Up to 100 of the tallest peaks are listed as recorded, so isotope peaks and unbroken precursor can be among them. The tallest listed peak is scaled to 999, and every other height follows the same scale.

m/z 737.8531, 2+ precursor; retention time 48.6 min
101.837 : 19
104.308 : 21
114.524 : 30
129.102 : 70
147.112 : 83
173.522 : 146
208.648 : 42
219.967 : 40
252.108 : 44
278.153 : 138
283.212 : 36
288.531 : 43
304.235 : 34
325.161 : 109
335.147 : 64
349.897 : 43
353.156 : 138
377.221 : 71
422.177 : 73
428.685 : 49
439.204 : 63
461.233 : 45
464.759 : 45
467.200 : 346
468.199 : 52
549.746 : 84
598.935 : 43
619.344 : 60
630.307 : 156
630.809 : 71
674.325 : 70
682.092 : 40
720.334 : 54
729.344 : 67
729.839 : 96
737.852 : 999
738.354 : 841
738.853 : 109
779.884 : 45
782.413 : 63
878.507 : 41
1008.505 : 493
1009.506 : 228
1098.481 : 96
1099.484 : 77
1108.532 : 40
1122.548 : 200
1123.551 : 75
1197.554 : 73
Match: GASHNPEYLEVMK
P(correct): 0.99
Modified residues: none
Monoisotopic mass: 1473.6922 Da
Precursor error: -0.4 ppm
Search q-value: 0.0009
Source protein: Lipocalin/cytosolic fatty-acid binding domain-containing protein (LOC100050100, A0A9L0RPN5)
Neutral mass: 1473.692 Da
Cleavage: one end was not made by the enzyme
Labelled peaks:
mz,ion
129.102,y1-H2O+
147.112,y1+
252.108,internal HN
278.153,y2+
325.161,a4+
335.147,b4-H2O+
353.156,b4+
377.221,y3+
428.685,b8++
439.204,a5+
467.200,b5+
468.199,b5+ isotope
549.746,b10++
619.344,y5+
630.307,y10++
630.809,y10++ isotope
729.344,parent-NH3++
729.839,parent-NH3++ isotope
737.852,parent++
738.354,parent++ isotope
738.853,parent++ 2nd isotope
782.413,y6+
1008.505,y8+
1009.506,y8+ isotope
1098.481,b10+
1099.484,b10+ isotope
1122.548,y9+
1123.551,y9+ isotope
1197.554,b11+

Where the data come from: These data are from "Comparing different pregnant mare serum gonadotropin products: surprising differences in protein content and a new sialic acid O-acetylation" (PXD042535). Species of origin: Equus caballus. Sample conditions: material: pregnant mare serum gonadotropin product; product: company C. Protease: trypsin. Mass spectrometer: Q Exactive.